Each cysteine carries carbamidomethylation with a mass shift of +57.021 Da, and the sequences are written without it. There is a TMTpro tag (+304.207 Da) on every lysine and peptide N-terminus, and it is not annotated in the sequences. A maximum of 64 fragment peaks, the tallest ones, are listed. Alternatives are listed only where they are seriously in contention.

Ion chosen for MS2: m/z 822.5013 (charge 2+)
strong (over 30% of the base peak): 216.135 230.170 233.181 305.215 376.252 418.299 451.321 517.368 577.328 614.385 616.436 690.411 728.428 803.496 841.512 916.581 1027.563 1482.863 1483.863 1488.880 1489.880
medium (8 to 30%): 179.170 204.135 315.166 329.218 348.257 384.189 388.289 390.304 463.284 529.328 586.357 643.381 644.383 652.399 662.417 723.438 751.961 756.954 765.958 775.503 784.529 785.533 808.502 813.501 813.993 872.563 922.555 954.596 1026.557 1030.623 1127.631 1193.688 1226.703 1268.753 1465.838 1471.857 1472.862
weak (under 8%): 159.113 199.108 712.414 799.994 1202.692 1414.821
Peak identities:
- 451.321: y1+ +K
- 614.385: y2+ +Y
- 728.428: y3+ +N
- 841.512: y4+ +L
- 954.596: y5+ +L
- 1268.753: y8+ +SNL
- 376.252: b1+ +A
- 463.284: b2+ +S
- 577.328: b3+ +N
- 690.411: b4+ +L
- 803.496: b5+ +L
- 916.581: b6+ +L
- 1030.623: b7+ +N
- 1193.688: b8+ +Y
- 348.257: a1+
- 662.417: a4+
- 775.503: a5+
- 813.501: p-H2O++
- 813.993: p-NH3++
- 315.166: internal-SNL
- 305.215: cleaved tag
Candidates:
- ASNLLLNYK 99%
Mass error: -1.4 ppm
Protein match: Serine/threonine-protein kinase VRK1 (VRK1, Q99986)
Protein positions: 180-188
Organism: Homo sapiens
Order not fixed by the main ion series: none

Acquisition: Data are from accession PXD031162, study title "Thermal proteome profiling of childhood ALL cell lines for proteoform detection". The analysed material came from Homo sapiens. Sample details: material: cells; health: childhood B cell precursor acute lymphoblastic leukemia; extract: soluble protein after heat treatment; fraction: 57. Digestion: trypsin. Spectra were recorded on Q Exactive HF using HCD fragmentation.